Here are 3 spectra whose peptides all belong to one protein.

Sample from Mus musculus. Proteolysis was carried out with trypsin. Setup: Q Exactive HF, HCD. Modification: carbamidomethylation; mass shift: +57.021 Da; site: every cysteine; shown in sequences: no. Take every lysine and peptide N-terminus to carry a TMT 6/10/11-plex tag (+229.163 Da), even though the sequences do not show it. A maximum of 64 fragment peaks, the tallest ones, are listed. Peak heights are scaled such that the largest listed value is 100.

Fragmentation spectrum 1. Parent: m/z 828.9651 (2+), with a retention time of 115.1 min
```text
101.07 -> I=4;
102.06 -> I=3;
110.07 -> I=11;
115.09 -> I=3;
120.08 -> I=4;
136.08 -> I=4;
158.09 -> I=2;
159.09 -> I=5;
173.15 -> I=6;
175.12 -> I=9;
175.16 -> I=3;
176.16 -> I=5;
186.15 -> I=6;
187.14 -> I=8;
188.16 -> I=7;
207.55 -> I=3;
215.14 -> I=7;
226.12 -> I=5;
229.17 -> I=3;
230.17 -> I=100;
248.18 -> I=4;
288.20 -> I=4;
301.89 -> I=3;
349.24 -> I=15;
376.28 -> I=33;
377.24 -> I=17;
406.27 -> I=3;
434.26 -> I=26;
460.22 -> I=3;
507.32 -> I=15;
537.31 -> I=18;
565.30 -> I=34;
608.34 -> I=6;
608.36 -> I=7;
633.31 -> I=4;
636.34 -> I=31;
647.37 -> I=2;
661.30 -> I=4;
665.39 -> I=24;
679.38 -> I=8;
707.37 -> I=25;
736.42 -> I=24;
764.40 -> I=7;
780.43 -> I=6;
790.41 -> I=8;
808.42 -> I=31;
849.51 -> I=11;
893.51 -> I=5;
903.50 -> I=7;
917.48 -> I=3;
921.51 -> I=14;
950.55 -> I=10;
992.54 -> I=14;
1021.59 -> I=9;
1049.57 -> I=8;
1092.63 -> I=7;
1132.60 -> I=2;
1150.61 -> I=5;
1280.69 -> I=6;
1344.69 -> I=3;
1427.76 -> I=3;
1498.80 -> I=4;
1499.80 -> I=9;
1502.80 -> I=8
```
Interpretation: FGMAATLAGTMK
P(correct): 99%
Explained peaks:
120.08,immonium F
187.14,internal TL-CO
215.14,internal TL
230.17,whole tag
349.24,a1
376.28,y1
377.24,b1
406.27,a2
434.26,b2
507.32,y2
537.31,a3
565.30,b3
608.34,a4
608.36,y3
636.34,b4
647.37,y4-H2O
665.39,y4
679.38,a5
707.37,b5
736.42,y5
780.43,a6
790.41,b6-H2O
808.42,b6
849.51,y6
893.51,a7
903.50,b7-H2O
921.51,b7
950.55,y7
992.54,b8
1021.59,y8
1049.57,b9
1092.63,y9
1132.60,b10-H2O
1150.61,b10
1280.69,y11

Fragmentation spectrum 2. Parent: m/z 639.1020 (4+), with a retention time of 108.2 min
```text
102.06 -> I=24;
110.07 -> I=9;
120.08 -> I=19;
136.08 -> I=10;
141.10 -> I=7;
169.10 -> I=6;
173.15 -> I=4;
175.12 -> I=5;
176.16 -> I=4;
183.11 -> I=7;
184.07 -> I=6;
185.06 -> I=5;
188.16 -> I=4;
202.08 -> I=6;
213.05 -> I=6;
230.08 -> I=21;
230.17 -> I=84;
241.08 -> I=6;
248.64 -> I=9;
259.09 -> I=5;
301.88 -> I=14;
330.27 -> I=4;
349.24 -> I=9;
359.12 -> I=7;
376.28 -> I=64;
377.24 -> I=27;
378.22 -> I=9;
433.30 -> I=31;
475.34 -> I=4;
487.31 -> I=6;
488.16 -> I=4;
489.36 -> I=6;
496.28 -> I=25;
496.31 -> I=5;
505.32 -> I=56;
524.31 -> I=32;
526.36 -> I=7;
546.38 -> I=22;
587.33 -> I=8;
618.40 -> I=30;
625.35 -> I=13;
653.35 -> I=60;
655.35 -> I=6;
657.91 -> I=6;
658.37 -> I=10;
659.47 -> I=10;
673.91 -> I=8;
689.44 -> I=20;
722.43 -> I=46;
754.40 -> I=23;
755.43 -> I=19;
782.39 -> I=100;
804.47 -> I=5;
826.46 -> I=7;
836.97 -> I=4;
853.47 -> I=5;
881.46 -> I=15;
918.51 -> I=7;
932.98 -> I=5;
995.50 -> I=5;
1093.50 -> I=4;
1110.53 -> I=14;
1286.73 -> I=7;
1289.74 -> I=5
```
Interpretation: FFEEVNDPAKNDALEK
P(correct): 99%
Explained peaks:
102.06,immonium E
120.08,immonium F
141.10,internal PA-CO
169.10,internal PA
202.08,internal ND-CO
230.08,internal ND
230.17,whole tag
241.08,internal EE-H2O
259.09,internal EE
349.24,a1
376.28,y1
377.24,b1
487.31,y2-H2O
496.31,a2
505.32,y2
524.31,b2
526.36,internal PAK
587.33,internal KND
618.40,y3
625.35,a3
653.35,b3
658.37,internal AKND
673.91,y8++
689.44,y4
722.43,y9++
754.40,a4
755.43,internal PAKND
782.39,b4
804.47,y5
826.46,internal PAKNDA
836.97,y11++
853.47,a5
881.46,b5
918.51,y6
932.98,b12++
995.50,b6
1093.50,b7-NH3
1110.53,b7

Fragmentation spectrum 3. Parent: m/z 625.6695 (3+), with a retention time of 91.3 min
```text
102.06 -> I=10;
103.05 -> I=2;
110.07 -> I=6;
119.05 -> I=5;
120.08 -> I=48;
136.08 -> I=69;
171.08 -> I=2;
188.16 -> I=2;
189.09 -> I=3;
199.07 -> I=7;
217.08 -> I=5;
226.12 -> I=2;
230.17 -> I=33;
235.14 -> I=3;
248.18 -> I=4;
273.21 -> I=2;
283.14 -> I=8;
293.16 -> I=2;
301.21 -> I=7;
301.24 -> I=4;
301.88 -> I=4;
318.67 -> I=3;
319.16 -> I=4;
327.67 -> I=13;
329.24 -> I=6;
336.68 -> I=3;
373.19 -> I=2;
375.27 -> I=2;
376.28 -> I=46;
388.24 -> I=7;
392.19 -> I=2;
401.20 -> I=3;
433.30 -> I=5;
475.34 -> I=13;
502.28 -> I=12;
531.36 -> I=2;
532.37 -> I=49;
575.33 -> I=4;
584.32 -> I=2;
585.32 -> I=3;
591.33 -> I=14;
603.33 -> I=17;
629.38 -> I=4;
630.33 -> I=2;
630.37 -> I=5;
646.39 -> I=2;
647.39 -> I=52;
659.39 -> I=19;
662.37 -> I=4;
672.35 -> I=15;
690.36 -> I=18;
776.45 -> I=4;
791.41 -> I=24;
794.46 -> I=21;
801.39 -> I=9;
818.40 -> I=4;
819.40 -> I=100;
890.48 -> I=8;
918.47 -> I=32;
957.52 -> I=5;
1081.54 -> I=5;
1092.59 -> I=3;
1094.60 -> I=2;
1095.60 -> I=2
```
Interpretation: ASNTSEVYFDGVK
P(correct): 99%
Explained peaks:
102.06,immonium E
120.08,immonium F
136.08,immonium Y
171.08,internal TS-H2O
189.09,internal TS
199.07,internal SE-H2O
217.08,internal SE
230.17,whole tag
273.21,a1
301.21,b1
376.28,y1
388.24,b2
475.34,y2
502.28,b3
532.37,y3
575.33,a4
585.32,b4-H2O
603.33,b4
629.38,y4-H2O
630.37,y4-NH3
647.39,y4
662.37,a5
672.35,b5-H2O
690.36,b5
776.45,y5-H2O
791.41,a6
794.46,y5
801.39,b6-H2O
819.40,b6
890.48,a7
918.47,b7
957.52,y6
1081.54,b8

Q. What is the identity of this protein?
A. Very long-chain specific acyl-CoA dehydrogenase, mitochondrial (Acadvl, P50544).

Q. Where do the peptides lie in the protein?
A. FFEEVNDPAKNDALEK (113-128), ASNTSEVYFDGVK (305-317), FGMAATLAGTMK (343-354).

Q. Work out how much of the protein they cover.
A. They cover 41 of 656 residues (6%).